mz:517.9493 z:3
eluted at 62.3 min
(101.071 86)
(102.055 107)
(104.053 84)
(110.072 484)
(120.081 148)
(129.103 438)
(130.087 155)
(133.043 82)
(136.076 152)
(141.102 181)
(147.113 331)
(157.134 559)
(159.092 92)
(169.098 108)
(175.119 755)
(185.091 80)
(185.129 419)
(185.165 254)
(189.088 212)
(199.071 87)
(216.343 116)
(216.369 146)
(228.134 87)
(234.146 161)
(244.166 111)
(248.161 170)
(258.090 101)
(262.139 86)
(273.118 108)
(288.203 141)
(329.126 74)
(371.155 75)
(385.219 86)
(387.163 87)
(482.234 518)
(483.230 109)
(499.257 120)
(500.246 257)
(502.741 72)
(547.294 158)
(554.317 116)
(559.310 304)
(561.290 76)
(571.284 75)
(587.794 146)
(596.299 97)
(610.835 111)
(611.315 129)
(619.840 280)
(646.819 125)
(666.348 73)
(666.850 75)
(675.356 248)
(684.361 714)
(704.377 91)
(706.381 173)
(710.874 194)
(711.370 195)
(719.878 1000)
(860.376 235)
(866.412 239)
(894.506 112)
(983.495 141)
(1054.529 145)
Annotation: 147.113 -> y1 +K, 248.161 -> y2 +T, 385.219 -> y3 +H, 571.284 -> y5 +GE, 894.506 -> y8 +PIL, 554.317 -> y10 2+ +GR, 619.840 -> y11 2+ +M, 719.878 -> y13 2+ +AE, 185.129 -> b2 +IA, 129.103 -> y1-H2O, 130.087 -> y1-NH3, 610.835 -> y11-H2O 2+, 675.356 -> y12-H2O 2+, 710.874 -> y13-H2O 2+, 711.370 -> y13-NH3 2+, 157.134 -> a2, 102.055 -> imm(E), 104.053 -> imm(M), 110.072 -> imm(H)
Best match: IAEMGRPILGEHTK
Assignment confidence: 99%
Mods: none
Formula: C67H114N20O20S
Mass error: +1.4 ppm
Explained intensity: 41%
Precursor neutral mass: 1550.826 Da
Order not shown by the fragments: G5-R6, P7-L9, G10-E11

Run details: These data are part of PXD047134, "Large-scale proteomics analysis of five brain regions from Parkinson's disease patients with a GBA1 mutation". The biological material was derived from Homo sapiens. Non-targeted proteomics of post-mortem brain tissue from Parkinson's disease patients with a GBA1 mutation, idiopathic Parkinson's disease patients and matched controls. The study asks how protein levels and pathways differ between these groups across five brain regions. Experimental condition: material: brain tissue; clinical group: idiopathic Parkinson's disease. Cleavage enzyme: trypsin. Peptides were fragmented with HCD and the spectra were recorded on Q Exactive HF.